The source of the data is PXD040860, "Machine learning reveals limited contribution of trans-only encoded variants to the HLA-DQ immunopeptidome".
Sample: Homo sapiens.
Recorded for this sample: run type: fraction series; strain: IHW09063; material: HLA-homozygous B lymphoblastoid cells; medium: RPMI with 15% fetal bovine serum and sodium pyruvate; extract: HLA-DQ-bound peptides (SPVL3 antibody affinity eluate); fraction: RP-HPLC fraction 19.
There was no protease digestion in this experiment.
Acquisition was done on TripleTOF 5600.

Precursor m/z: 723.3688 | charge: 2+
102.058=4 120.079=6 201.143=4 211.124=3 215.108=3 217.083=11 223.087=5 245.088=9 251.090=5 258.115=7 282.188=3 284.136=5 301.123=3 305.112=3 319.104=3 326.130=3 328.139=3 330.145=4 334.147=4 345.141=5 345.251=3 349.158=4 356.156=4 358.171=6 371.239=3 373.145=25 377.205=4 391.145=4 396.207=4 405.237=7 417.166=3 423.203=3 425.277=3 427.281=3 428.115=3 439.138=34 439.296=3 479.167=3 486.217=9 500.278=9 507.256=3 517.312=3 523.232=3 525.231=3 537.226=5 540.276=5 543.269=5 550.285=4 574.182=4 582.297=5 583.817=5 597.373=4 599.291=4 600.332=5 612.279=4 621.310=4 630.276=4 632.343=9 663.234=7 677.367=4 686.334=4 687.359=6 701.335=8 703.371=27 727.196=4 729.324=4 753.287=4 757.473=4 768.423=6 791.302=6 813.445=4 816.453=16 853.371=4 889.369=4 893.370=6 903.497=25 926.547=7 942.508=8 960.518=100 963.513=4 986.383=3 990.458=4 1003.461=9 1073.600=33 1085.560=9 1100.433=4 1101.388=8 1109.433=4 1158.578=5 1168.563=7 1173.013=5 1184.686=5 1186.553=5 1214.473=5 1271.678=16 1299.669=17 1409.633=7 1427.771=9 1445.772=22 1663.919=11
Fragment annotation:
y9	960.518
y10	1073.600
y6	703.371
y8	903.497
b3	373.145
b12	1299.669
a12	1271.678
y7	816.453
a2	217.083
y5	632.343
b10	1085.560
b4	486.217
y4-NH3	500.278
y9-H2O	942.508
internal-EQ	258.115
b11-H2O	1168.563
b10++	543.269
a3	345.141
b11	1186.553
a11	1158.578
E immonium	102.058
y6-NH3	686.334
b6	630.276
b6-H2O	612.279
b5-H2O	525.231
y4	517.312
internal-RTI	371.239
Peptide matches:
#1 DEQLGSIADRTIQ (confidence 99%)
Calculated monoisotopic mass: 1444.7158 Da
Mass error: +5.0 ppm
Protein match: Calcineurin B homologous protein 1 (CHP1, Q99653)